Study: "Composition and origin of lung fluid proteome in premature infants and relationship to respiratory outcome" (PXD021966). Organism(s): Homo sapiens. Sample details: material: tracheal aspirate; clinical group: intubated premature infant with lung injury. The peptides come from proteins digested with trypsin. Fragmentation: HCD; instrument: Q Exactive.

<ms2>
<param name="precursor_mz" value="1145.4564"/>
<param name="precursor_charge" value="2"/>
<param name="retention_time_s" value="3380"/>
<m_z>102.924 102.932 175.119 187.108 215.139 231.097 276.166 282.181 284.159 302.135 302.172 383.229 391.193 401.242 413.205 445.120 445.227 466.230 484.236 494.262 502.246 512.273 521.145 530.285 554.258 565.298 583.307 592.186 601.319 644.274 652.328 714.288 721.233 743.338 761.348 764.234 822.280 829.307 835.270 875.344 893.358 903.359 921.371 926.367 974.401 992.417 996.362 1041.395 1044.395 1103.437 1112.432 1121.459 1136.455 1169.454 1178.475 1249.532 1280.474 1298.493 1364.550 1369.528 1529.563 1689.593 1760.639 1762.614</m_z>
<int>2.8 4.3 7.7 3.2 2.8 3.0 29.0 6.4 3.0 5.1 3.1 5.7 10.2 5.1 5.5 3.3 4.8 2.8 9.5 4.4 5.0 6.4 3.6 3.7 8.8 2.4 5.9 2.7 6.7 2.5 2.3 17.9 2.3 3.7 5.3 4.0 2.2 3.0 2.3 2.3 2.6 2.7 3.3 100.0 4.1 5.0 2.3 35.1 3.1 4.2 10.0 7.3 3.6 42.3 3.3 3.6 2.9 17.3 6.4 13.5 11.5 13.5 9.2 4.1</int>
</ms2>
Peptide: VSLTEAC[Carbamidomethyl]C[Carbamidomethyl]AEGADPDC[Carbamidomethyl]YDTR
Est. probability: 0.99
Mods: carbamidomethylation on C7, carbamidomethylation on C8 and carbamidomethylation on C16
Calculated mass: 2288.8984 Da
Precursor error: -0.1 ppm
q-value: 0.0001
Protein match: Vitamin D-binding protein (GC, P02774)
Residues: 68-87
Protein's organism: Homo sapiens
Neutral mass: 2288.898 Da
Order not shown by the fragments: V1-S2, L3-T4
Ion assignments: 175.12 y1, 276.17 y2, 391.19 y3, 554.26 y4, 714.29 y5, 829.31 y6, 926.37 y7, 1041.40 y8, 1112.43 y9, 1169.45 y10, 1298.49 y11, 1369.53 y12, 1529.56 y13, 1689.59 y14, 1760.64 y15, 187.11 b2, 401.24 b4, 530.29 b5, 601.32 b6, 761.35 b7, 992.42 b9, 1121.46 b10, 1178.48 b11, 1364.55 b13, 1280.47 y11-H2O, 282.18 b3-H2O, 383.23 b4-H2O, 512.27 b5-H2O, 583.31 b6-H2O, 743.34 b7-H2O, 974.40 b9-H2O, 1136.46 p-H2O 2+, 215.14 int. LT, 231.10 int. TE, 284.16 int. SLT-H2O, 302.14 int. TEA, 302.17 int. SLT, 521.15 int. EAC[Carbamidomethyl]C[Carbamidomethyl]